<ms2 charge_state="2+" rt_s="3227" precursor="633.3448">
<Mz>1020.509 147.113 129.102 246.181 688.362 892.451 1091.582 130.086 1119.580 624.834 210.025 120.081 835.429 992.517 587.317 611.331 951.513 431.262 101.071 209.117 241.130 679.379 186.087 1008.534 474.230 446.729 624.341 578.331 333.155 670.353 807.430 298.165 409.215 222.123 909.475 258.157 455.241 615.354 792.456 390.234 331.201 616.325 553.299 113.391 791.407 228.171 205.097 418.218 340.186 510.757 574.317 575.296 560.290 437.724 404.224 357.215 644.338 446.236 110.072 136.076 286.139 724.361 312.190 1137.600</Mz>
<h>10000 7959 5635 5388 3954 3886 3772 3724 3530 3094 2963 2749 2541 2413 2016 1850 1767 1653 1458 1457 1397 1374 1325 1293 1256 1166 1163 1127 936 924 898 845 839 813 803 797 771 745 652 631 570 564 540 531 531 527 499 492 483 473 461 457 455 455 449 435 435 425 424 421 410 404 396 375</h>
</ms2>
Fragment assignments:
immonium Q: 101.071
immonium F: 120.081
y1-H2O: 129.102
y1-NH3: 130.086
y1: 147.113
internal GQ: 186.087
internal FG: 205.097
y2-H2O: 228.171
b2-NH3: 241.130
y2: 246.181
b2: 258.157
internal FGQ: 333.155
y3-NH3: 357.215
b7-H2O++: 409.215
b7++: 418.218
y4: 431.262
b8-H2O++: 437.724
a4: 446.236
b8++: 446.729
b4: 474.230
b9++: 510.757
b10++: 560.290
y5: 578.331
b5: 587.317
prec-H2O++: 624.341
prec-NH3++: 624.834
b6-H2O: 670.353
y6: 679.379
b6: 688.362
y7: 792.456
a7: 807.430
b7: 835.429
b8: 892.451
a9: 992.517
y9: 1008.534
b9: 1020.509
a10: 1091.582
b10: 1119.580
Shortlist:
  TRSEITFGQVK | almost certain, 99%
Molecular formula: C55H92N16O18 | Theoretical neutral mass: 1264.6776 Da | Mass error: -2.0 ppm | Protein: Mitogen-activated protein kinase kinase kinase kinase 3 (MAP4K3, Q8IVH8) | Position in protein: 327-337 | Taxon: Homo sapiens | Stretches of unproven order: T1-R2, S3-E4

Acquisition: The sample under study is from Homo sapiens. Recorded for this sample: material: brain; extract: sarkosyl-insoluble fraction; clinical group: Parkinson's disease; method: label-free LC-MS/MS, Q Exactive Plus. enzyme=trypsin. The technique used to fragment the peptides was HCD.